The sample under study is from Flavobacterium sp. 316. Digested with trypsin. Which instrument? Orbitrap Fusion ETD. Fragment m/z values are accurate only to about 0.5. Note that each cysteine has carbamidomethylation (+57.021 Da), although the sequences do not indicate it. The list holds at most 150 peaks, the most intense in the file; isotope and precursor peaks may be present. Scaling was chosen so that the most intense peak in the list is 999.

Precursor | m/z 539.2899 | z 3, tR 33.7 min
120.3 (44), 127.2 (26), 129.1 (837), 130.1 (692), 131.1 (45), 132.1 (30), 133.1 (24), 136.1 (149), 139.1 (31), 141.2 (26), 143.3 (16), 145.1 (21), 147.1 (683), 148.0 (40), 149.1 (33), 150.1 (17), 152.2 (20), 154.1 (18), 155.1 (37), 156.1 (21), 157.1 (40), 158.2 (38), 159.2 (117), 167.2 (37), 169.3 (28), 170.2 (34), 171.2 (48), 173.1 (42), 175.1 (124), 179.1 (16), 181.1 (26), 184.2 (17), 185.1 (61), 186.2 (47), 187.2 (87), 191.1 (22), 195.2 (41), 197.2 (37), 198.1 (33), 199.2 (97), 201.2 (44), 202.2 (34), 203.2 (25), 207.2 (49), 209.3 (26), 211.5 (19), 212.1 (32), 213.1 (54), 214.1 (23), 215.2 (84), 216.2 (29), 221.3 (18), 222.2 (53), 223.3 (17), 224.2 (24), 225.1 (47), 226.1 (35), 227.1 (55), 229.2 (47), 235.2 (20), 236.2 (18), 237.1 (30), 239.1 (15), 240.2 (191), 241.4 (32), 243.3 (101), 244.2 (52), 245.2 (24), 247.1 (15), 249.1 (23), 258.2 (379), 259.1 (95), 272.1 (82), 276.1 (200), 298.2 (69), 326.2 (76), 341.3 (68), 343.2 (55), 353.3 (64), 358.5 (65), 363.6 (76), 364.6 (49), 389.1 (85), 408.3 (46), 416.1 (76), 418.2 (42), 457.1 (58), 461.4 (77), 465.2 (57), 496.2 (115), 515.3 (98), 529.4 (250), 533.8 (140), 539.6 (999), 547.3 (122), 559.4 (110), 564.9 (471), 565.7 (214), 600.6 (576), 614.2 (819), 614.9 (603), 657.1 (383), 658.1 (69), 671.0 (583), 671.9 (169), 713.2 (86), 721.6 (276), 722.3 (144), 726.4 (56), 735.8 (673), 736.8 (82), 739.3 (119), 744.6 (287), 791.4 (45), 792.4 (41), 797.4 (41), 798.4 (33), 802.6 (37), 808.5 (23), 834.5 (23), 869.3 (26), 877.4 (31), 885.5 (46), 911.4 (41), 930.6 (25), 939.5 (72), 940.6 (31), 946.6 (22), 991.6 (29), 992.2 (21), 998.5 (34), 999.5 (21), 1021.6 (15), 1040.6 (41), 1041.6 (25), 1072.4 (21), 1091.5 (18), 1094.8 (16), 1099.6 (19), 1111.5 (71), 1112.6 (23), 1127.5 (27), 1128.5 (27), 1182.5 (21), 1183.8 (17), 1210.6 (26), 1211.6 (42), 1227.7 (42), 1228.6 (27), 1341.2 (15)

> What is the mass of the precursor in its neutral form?
1614.848 Da. Working: subtract the proton mass 1.00728 from the m/z, then multiply by 3.

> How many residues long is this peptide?
It contains 13 residues.

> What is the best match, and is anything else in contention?
WRTDRVNEAVLEK (99%)

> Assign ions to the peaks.
129.1 = y1-H2O; 147.1 = y1; 159.2 = W immonium; 258.2 = y2-H2O; 276.1 = y2; 326.2 = b2-NH3; 343.2 = b2; 389.1 = y3; 529.4 = b8²⁺ or y9²⁺; 559.4 = y5; 564.9 = b9²⁺; 614.2 = b10²⁺; 671.0 = b11²⁺; 735.8 = b12²⁺; 1111.5 = b9-NH3; 1112.6 = b9-NH3 13C; 1128.5 = b9; 1227.7 = b10; 1228.6 = b10 13C